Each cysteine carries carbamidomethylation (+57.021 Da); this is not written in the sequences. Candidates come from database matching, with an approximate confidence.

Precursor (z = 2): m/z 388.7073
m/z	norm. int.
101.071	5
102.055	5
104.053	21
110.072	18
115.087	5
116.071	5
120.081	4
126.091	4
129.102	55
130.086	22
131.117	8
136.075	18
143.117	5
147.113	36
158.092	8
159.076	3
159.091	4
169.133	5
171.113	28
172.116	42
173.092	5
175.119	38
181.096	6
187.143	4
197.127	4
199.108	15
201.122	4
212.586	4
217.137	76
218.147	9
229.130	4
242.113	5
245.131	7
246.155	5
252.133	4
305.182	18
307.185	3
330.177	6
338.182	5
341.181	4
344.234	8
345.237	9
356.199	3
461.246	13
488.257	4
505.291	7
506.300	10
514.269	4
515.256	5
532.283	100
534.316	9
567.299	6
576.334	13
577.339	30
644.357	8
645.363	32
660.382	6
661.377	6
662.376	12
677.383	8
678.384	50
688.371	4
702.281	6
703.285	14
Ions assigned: 175.119 -> y1 +R; 246.155 -> y2 +A; 461.246 -> y4 +NT; 532.283 -> y5 +A; 645.363 -> y6 +I; 245.131 -> b2 +MI; 158.092 -> y1-NH3; 229.130 -> y2-NH3; 330.177 -> y3-NH3; 514.269 -> y5-H2O; 515.256 -> y5-NH3; 217.137 -> a2; 104.053 -> imm M
First choice: MIANTAR
Match confidence: 98%
Lower-ranked matches: -
Modifications: none; Theoretical neutral mass: 775.4011 Da; Organism: Mus musculus; Order taken from the database: N4-T5

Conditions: Sample species: Mus musculus. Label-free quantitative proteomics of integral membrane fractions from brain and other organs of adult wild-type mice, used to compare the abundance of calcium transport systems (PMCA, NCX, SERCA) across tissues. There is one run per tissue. Sample conditions: genotype: wild type; material: forebrain; extract: integral membrane fraction (carbonate-extracted); time: adult. The protein sample was treated with trypsin for digestion.